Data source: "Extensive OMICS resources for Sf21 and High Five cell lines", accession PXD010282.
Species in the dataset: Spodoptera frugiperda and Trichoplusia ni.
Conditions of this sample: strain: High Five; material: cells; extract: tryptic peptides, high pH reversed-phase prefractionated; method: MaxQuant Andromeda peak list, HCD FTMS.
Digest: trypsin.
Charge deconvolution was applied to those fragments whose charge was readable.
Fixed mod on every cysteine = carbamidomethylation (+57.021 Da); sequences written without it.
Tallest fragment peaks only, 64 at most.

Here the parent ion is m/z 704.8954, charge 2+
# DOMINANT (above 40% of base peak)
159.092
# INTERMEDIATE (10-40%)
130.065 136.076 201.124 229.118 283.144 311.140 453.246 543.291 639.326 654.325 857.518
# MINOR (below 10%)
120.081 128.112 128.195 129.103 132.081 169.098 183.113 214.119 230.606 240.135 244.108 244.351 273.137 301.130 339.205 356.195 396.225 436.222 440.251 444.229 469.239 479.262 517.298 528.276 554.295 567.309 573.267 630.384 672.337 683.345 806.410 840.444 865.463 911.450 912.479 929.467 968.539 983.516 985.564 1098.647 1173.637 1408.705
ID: YFIQNILLDAAK
Certainty: 0.90
Modifications: none; Precursor mass error: +0.0 ppm; Explained intensity: 29%; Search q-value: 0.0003; Protein: Large ribosomal subunit protein bL17m (LOC113495686, A0A7E5VPZ4); Measured neutral mass: 1407.776 Da; Residues whose order the peaks leave open: Y1-F2, N5-I6, L8-K12
Peak annotations:
120.081 immonium F
129.103 y(1)-H2O
136.076 immonium Y
201.124 y(2)-NH3
283.144 a(2)
311.140 b(2)
356.195 internal IQN
396.225 a(3)
517.298 y(5)
630.384 y(6)
857.518 y(8)
968.539 y(9)-NH3
985.564 y(9)
1098.647 y(10)
1173.637 b(10)-H2O